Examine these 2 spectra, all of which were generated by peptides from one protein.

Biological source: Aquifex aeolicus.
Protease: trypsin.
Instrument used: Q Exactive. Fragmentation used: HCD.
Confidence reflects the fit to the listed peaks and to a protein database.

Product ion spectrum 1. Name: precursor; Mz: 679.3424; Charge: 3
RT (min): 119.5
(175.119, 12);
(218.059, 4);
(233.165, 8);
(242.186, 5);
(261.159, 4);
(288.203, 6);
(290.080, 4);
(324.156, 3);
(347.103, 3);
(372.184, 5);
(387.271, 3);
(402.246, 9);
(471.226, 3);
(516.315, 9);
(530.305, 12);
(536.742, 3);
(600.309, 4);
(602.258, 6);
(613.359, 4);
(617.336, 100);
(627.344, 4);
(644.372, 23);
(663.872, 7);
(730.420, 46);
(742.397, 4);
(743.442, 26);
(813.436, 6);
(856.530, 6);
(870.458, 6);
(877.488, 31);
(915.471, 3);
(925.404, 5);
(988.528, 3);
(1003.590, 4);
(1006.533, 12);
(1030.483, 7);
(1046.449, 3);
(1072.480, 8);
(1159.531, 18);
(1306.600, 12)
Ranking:
#1 IKELEEAGC[Carbamidomethyl]EFISQNIR - 99%
Peak labels:
175.119,y1
218.059,int GC[Carbamidomethyl]
233.165,int FI-CO
242.186,b2
261.159,int FI
288.203,y2
290.080,int C[Carbamidomethyl]E
347.103,int GC[Carbamidomethyl]E
402.246,y3
530.305,y4
600.309,y5-NH3
613.359,b5
617.336,y5
730.420,y6
742.397,b6
813.436,b7
870.458,b8
877.488,y7
988.528,y8-H2O
1006.533,y8
1030.483,b9
1159.531,b10
1306.600,b11

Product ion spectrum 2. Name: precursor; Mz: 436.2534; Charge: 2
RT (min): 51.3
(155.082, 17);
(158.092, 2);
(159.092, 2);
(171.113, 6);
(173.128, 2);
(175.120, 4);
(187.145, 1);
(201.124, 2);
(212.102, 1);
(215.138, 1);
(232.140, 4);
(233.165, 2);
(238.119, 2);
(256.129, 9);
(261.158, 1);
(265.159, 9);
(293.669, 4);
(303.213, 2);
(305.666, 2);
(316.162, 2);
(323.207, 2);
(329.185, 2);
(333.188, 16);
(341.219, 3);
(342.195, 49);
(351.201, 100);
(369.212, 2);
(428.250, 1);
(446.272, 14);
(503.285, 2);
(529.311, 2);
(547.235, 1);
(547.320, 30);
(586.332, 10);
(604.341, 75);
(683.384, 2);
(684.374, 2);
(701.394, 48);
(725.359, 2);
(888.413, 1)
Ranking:
#1 GLPGTITGR - 99%
Peak labels:
155.082,int PG
158.092,y1-NH3
171.113,b2
175.120,y1
187.145,int TI-CO
215.138,int TI
232.140,y2
238.119,int PGT-H2O
256.129,int PGT
265.159,y5-H2O^2+
293.669,y6-H2O^2+
316.162,y3-NH3
333.188,y3
342.195,y7-H2O^2+
351.201,y7^2+
369.212,int LPGT
446.272,y4
529.311,y5-H2O
547.320,y5
586.332,y6-H2O
604.341,y6
683.384,y7-H2O
684.374,y7-NH3
701.394,y7

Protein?
Sulfur oxidation protein SoxB (soxB, O67671).

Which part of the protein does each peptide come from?
GLPGTITGR (75-83), IKELEEAGCEFISQNIR (190-206).

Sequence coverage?
4% of the protein: 26 of 592 residues.